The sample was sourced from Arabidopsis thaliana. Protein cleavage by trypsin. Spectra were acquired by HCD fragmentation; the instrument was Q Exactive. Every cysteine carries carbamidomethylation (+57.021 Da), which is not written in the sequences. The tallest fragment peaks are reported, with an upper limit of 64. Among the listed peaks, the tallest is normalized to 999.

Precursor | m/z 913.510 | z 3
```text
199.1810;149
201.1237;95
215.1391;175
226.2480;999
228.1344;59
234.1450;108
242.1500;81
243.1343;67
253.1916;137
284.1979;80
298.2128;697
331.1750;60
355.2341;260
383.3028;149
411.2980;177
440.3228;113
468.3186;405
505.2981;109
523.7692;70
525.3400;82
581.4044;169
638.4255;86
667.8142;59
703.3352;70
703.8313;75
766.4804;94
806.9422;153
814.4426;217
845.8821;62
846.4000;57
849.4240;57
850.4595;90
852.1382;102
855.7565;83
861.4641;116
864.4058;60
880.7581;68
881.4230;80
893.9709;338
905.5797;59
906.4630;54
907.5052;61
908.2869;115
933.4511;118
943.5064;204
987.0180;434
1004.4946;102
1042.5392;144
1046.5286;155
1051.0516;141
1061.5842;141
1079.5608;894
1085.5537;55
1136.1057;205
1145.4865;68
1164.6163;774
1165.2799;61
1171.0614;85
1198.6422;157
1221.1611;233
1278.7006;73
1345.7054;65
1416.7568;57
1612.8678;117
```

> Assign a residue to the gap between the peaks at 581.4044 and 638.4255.
Between the peaks lies a gap of 57.0211, matching glycine (G), for which the residue mass is 57.0215.

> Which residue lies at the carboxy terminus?
That is lysine (K).

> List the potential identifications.
1. IALIGLGQSVSSPVAFHSLGEAVATVSK, 0.99

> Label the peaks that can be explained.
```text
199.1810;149 n/a
201.1237;95 int(SL)
215.1391;175 n/a
226.2480;999 n/a
228.1344;59 int(GLG)
234.1450;108 y2
242.1500;81 int(AVA)
243.1343;67 n/a
253.1916;137 n/a
284.1979;80 int(LIG)
298.2128;697 b3
331.1750;60 n/a
355.2341;260 int(ALIG)
383.3028;149 a4
411.2980;177 b4
440.3228;113 a5
468.3186;405 b5
505.2981;109 y5
523.7692;70 n/a
525.3400;82 n/a
581.4044;169 b6
638.4255;86 b7
667.8142;59 n/a
703.3352;70 n/a
703.8313;75 n/a
766.4804;94 b8
806.9422;153 y16++
814.4426;217 y25+++
845.8821;62 n/a
846.4000;57 n/a
849.4240;57 n/a
850.4595;90 y17++
852.1382;102 y26+++
855.7565;83 n/a
861.4641;116 y9
864.4058;60 n/a
880.7581;68 n/a
881.4230;80 n/a
893.9709;338 y18++
905.5797;59 n/a
906.4630;54 n/a
907.5052;61 precursor-H2O+++
908.2869;115 n/a
933.4511;118 n/a
943.5064;204 y19++
987.0180;434 y20++
1004.4946;102 n/a
1042.5392;144 y21-NH3++
1046.5286;155 n/a
1051.0516;141 y21++
1061.5842;141 y11
1079.5608;894 y22++
1085.5537;55 n/a
1136.1057;205 y23++
1145.4865;68 n/a
1164.6163;774 y24++
1165.2799;61 n/a
1171.0614;85 n/a
1198.6422;157 y12
1221.1611;233 y25++
1278.7006;73 n/a
1345.7054;65 y13
1416.7568;57 y14
1612.8678;117 y16
```